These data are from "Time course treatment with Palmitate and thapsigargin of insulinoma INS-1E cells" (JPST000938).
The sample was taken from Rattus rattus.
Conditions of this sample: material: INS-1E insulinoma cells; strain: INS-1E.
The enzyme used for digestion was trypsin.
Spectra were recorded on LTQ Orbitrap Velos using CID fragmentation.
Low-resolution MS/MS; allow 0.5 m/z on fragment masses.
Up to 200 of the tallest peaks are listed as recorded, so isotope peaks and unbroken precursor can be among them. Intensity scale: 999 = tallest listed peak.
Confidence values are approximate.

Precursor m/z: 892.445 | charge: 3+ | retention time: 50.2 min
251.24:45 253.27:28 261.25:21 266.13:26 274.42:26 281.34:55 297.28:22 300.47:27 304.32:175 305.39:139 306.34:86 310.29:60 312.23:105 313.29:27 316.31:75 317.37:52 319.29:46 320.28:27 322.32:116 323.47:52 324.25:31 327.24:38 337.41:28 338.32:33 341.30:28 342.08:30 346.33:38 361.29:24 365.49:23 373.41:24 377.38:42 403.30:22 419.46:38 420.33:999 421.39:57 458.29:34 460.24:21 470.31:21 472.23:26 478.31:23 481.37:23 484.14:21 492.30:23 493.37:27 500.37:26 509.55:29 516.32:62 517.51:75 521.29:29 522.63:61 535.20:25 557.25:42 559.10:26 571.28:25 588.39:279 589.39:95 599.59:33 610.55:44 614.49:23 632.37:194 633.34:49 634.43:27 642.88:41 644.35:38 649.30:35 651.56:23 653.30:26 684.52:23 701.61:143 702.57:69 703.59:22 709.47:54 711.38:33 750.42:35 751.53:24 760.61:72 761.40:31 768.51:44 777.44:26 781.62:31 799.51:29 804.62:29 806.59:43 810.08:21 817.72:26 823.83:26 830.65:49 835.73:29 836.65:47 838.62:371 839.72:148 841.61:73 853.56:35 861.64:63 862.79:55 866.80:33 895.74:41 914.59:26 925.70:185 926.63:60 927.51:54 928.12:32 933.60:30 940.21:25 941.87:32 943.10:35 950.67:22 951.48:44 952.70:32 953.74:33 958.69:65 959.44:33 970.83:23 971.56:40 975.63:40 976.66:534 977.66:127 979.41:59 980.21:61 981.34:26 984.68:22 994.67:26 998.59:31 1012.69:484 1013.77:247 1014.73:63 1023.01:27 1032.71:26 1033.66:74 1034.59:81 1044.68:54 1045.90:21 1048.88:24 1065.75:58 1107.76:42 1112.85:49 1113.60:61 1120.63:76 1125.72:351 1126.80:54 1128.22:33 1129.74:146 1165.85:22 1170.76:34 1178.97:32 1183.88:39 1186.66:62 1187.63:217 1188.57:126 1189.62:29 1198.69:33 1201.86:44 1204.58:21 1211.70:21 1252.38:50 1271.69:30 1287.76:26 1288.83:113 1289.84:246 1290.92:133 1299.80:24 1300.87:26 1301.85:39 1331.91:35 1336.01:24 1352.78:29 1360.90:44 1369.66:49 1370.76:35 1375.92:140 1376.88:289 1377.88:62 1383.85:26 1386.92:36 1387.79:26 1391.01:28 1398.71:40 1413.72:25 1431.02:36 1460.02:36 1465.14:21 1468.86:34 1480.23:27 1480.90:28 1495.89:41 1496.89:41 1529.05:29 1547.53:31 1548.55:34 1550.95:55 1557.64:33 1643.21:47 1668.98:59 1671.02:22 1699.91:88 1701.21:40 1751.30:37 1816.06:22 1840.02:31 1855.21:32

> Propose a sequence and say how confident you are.
(itraq8)-DPDQTDGPGLSYLSSHIANVER - 99%

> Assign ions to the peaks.
420.33 = b1, 976.66 = b6, 1012.69 = y9, 838.62 = y7, 1125.72 = y10, 588.39 = y5, 1013.77 = y9 M+1, 1187.63 = b9, 632.37 = b3, 925.70 = y8, 304.32 = y2, 839.72 = y7 M+1, 701.61 = y6, 1375.92 = y12, 977.66 = b6 M+1, 1188.57 = b9 M+1, 1288.83 = y11, 589.39 = y5 M+1, 1699.91 = y16, 1033.66 = b7, 760.61 = b4, 702.57 = y6 M+1, 861.64 = b5, 926.63 = y8 M+1, 421.39 = b1 M+1, 1550.95 = b12, 1126.80 = y10 M+1, 633.34 = b3 M+1, 1300.87 = b10, 403.30 = y3

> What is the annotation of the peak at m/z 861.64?
That peak, m/z 861.64, is b5: the first 5 residues (DPDQT), charge 1+.

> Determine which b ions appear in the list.
b1, b3, b4, b5, b6, b7, b9, b10 and b12.